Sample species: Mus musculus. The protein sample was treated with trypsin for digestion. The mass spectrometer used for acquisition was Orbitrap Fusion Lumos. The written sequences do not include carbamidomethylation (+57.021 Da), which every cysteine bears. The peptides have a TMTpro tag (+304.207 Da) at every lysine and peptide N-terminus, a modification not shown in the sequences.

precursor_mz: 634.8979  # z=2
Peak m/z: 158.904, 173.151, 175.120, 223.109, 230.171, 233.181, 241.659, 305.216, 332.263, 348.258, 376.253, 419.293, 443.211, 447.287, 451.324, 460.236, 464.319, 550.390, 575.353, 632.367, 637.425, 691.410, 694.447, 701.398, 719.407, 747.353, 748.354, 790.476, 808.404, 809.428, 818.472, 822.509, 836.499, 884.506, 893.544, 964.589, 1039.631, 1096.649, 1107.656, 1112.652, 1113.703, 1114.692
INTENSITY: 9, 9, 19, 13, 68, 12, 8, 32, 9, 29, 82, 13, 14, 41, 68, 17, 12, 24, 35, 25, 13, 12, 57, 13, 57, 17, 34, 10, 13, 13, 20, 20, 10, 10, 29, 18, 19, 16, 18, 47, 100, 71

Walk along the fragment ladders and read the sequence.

Taking the precursor at m/z 634.8979 with its charge of 2+, we get a neutral mass of 1267.781 Da.

y ions: C-terminus first, starting mass water plus a proton (19.018):
y1 451.324: +432.306 = K(+304.21)
y2 550.390: +99.066 = V
y3 637.425: +87.035 = S
y4 694.447: +57.022 = G
y5 822.509: +128.062 = Q
y6 893.544: +71.035 = A
MH+ - last y ion: 375.24 = A with the terminal +304.21

The b ions, taken from the N-terminus, build up from a proton (1.007):
b1 376.253: +375.246 = A with the terminal +304.21
b2 447.287: +71.034 = A
b3 575.353: +128.066 = Q
b4 632.367: +57.014 = G
b5 719.407: +87.040 = S
b6 818.472: +99.065 = V
How far from the last b ion to MH+ minus water? 432.31 = K(+304.21)

We match the spectrum to AAQGSVK, calculated mass 1267.775 Da.

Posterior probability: 0.99
Matched peaks:
ion	m/z
whole tag	305.216
a(1)	348.258
b(1)	376.253
a(2)	419.293
b(2)	447.287
y(1)	451.324
y(2)	550.390
b(3)	575.353
b(4)	632.367
y(3)	637.425
a(5)	691.410
y(4)	694.447
b(5)-18	701.398
b(5)	719.407
a(6)	790.476
b(6)	818.472
y(5)	822.509
y(6)	893.544